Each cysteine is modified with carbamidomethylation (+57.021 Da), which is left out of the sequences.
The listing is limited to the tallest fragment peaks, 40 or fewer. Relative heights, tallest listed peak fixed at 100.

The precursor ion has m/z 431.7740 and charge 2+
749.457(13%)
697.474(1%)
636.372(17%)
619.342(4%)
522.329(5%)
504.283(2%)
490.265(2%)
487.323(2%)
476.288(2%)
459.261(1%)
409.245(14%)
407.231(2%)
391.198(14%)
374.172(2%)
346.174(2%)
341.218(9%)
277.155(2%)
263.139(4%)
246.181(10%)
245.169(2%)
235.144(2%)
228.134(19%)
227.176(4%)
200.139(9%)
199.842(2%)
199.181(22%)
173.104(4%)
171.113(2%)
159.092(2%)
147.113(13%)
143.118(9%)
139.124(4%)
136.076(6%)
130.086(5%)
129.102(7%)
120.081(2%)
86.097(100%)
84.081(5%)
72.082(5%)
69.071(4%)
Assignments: 86.10 -> imm. L/I, 199.18 -> a2+, 228.13 -> internal-LN, 636.37 -> y5+, 391.20 -> internal-NIY, 409.25 -> y3+, 147.11 -> y1+, 749.46 -> y6+, 246.18 -> y2+, 200.14 -> internal-LN-CO, 341.22 -> b3+, 129.10 -> y1-H2O+, 136.08 -> imm. Y, 130.09 -> y1-NH3+, 72.08 -> imm. V, 84.08 -> imm. K-NH3, 522.33 -> y4+, 227.18 -> b2+, 619.34 -> y5-NH3+, 263.14 -> internal-YV, 235.14 -> internal-YV-CO, 504.28 -> internal-LNIY, 277.16 -> internal-IY, 490.27 -> internal-NIYV
Interpretation: ILNIYVK (prob. 0.99)
Modifications: none
Matched intensity: 88%
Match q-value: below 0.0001
From protein: Acetyltransferase, GNAT family (FUT82_06915, A0A0B7H1L2)
Protein positions: 95-101

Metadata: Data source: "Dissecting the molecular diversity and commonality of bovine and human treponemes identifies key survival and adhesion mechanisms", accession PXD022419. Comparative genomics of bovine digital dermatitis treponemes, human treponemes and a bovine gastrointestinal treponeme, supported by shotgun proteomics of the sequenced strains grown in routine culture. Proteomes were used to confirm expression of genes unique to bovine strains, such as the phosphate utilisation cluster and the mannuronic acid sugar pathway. Experimental condition: organism: Treponema phagedenis; material: cell pellet. Enzyme: trypsin. Instrument for these spectra: Q Exactive.